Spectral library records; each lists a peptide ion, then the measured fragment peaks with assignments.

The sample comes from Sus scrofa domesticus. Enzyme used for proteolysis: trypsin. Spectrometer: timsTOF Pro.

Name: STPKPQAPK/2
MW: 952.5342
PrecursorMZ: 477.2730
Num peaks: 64
244.164 2 y2
274.189 2
297.154 1 internal PQA
315.201 4 y3
333.191 1
334.706 3 y6²⁺
338.178 4
354.215 2 internal KPQ
381.233 3
383.233 45 y7²⁺
392.773 2
397.229 2
399.886 2
404.724 1
409.225 2
411.747 2
418.770 6
418.904 2
425.250 3 y8-NH3²⁺
430.234 3
433.754 3 y8²⁺
434.764 3
438.750 2
441.194 4
450.750 9
452.263 6
453.240 5
453.453 2
454.228 5
455.260 4
468.267 8 precursor-H2O²⁺
494.305 2
494.344 2
532.786 2
539.294 2
540.313 100 y5
540.347 8
541.079 2
591.365 3
592.306 2
599.361 2
608.332 2
609.854 3
619.367 3
623.303 2
634.357 2
640.351 2
651.349 4
657.350 2
668.410 3 y6
669.409 11
686.334 1
710.382 6 b7
719.374 3
722.399 4
765.460 87 y7
765.544 3
772.406 2
773.194 2
779.359 2
782.381 2
793.455 2
808.406 3
825.433 3
Certainty: 99%